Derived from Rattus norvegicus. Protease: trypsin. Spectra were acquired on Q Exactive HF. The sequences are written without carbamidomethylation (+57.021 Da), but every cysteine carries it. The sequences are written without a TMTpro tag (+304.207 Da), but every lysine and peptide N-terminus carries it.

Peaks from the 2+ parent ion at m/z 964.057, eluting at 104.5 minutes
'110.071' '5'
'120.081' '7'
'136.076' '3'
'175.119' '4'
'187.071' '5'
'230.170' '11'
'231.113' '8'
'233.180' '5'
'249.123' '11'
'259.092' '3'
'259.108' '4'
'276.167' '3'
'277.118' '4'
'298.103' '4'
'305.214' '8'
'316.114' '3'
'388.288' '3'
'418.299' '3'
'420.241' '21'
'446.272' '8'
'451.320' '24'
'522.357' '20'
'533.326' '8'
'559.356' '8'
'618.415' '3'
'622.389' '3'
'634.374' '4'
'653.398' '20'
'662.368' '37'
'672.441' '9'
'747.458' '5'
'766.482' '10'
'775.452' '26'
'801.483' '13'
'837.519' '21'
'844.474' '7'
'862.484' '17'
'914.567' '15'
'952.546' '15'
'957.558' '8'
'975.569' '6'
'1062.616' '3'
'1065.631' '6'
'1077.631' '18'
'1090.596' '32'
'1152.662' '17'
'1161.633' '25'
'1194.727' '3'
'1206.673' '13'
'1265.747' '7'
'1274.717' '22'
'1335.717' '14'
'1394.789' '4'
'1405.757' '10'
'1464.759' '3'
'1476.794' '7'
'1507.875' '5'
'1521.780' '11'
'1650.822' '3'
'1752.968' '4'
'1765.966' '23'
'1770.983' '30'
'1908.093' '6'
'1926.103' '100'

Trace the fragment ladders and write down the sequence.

Precursor record: m/z 964.057 | charge 2+ | neutral mass 1926.099 Da.

From the C-terminus, the y series, with water plus one proton (19.018) as its origin:
y1 451.320: +432.302 = K(+304.21)
y2 522.357: +71.037 = A
y3 653.398: +131.041 = M
y4 766.482: +113.084 = L/I
y5 837.519: +71.037 = A
y6 952.546: +115.027 = D
y7 1065.631: +113.085 = L/I
y8 1152.662: +87.031 = S
y9 1265.747: +113.085 = L/I
y10 1394.789: +129.042 = E
y11 1507.875: +113.086 = L/I
Whole peptide (MH+) minus the last y ion: 419.23 = D with the terminal +304.21

b series | from N-terminus | start H+ (1.007):
b1 420.241: +419.234 = D with the terminal +304.21
b2 533.326: +113.085 = L/I
b3 662.368: +129.042 = E
b4 775.452: +113.084 = L/I
b5 862.484: +87.032 = S
b6 975.569: +113.085 = L/I
b7 1090.596: +115.027 = D
b8 1161.633: +71.037 = A
b9 1274.717: +113.084 = L/I
b10 1405.757: +131.040 = M
b11 1476.794: +71.037 = A
Spacing between the final b ion and MH+ minus water: 432.30 = K(+304.21)

We match the spectrum to DLEISIDALMAK, calculated mass 1926.099 Da. The steps do not tell L from I, so the letters chosen there are not shown by the ladders.

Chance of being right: 0.99
Fragment assignments: 187.071 = int DA, 305.214 = whole tag, 420.241 = b1, 451.320 = y1, 522.357 = y2, 533.326 = b2, 634.374 = a3, 653.398 = y3, 662.368 = b3, 747.458 = a4, 766.482 = y4, 775.452 = b4, 837.519 = y5, 844.474 = b5-H2O, 862.484 = b5, 952.546 = y6, 957.558 = b6-H2O, 975.569 = b6, 1065.631 = y7, 1090.596 = b7, 1152.662 = y8, 1161.633 = b8, 1265.747 = y9, 1274.717 = b9, 1394.789 = y10, 1405.757 = b10, 1476.794 = b11, 1507.875 = y11